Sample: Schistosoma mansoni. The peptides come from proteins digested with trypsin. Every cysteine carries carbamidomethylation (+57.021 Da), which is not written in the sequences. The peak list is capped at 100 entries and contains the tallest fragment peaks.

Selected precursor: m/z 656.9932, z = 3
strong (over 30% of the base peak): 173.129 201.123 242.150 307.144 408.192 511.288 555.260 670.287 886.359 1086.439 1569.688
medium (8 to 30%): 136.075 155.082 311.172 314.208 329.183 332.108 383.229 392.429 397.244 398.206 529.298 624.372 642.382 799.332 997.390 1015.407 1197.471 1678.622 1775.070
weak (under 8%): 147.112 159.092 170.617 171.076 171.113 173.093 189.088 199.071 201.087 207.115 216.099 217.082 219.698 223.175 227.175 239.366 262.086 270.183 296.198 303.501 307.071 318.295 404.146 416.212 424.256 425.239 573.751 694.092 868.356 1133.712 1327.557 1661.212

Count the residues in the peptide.
Residue count: 17.

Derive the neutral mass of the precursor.
The value is 1967.958 Da, the product of (m/z − 1.00728) and 3.

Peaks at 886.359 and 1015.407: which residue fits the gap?
The peaks are 129.048 apart, matching glutamate (E) with residue mass 129.043.

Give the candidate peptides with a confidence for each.
SLQSLILQAESEDFTCK
P(correct): 0.99
Lower-ranked matches: none

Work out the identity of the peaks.
y1 (147.112) | internal-AE-CO (173.093) | a2 (173.129) | internal-ES-CO (189.088) | internal-ES-H2O (199.071) | internal-AE (201.087) | b2 (201.123) | internal-QS (216.099) | internal-ES (217.082) | internal-LI (227.175) | internal-LQ (242.150) | internal-TC (262.086) | internal-SLI-H2O (296.198) | y2 (307.144) | b3-H2O (311.172) | internal-SLI (314.208) | b3 (329.183) | internal-SED (332.108) | b4-H2O (398.206) | y3 (408.192) | b4 (416.212) | b5-H2O (511.288) | b5 (529.298) | y4 (555.260) | b6-H2O (624.372) | b6 (642.382) | y5 (670.287) | y6 (799.332) | y7-H2O (868.356) | y7 (886.359) | y8-H2O (997.390) | y8 (1015.407) | y9 (1086.439) | y10-NH3 (1197.471)